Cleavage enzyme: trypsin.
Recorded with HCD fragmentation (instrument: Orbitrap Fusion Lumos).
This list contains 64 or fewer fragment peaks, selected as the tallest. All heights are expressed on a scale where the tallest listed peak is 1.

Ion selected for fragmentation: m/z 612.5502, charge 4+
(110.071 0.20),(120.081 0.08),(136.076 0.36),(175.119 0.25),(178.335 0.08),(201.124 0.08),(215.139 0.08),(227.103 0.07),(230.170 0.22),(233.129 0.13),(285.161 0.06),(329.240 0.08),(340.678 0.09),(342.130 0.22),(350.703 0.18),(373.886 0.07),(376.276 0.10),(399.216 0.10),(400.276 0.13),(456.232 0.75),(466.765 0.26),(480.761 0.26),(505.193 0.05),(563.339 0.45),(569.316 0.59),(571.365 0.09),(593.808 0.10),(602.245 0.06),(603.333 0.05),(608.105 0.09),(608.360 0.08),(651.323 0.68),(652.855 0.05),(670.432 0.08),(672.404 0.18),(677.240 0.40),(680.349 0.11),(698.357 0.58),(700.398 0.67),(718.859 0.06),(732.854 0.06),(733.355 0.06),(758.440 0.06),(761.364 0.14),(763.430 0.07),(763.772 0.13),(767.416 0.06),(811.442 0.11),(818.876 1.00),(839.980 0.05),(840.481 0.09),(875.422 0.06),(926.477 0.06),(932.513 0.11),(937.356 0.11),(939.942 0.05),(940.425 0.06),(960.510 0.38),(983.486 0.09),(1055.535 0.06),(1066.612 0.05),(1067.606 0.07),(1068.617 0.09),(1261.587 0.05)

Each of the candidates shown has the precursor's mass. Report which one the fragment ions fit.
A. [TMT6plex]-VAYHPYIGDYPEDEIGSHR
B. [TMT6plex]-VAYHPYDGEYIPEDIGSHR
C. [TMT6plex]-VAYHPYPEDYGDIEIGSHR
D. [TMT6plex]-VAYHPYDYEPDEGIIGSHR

The answer is C. A count of matched b and y ions gives 15 for A, 14 for B, 23 for C and 15 for D.

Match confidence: 99%
Assigned peaks:
imm. H	110.07
imm. Y	136.08
y1	175.12
internal PE	227.10
cleaved tag	230.17
y5^2+	285.16
b1	329.24
y6-H2O^2+	340.68
internal PED	342.13
b4^2+	350.70
b2	400.28
y4	456.23
b6^2+	480.76
internal YPED	505.19
b3	563.34
y5	569.32
b8^2+	593.81
internal PYPED	602.25
b9^2+	651.32
a4	672.40
internal PEDYGD	677.24
y6-H2O	680.35
y6	698.36
b4	700.40
b10^2+	732.85
b10^2+ isotope	733.36
b11^2+	761.36
y7	811.44
b12^2+	818.88
b13^2+	875.42
y8	926.48
b14^2+	939.94
b6	960.51
y9	983.49
y11	1261.59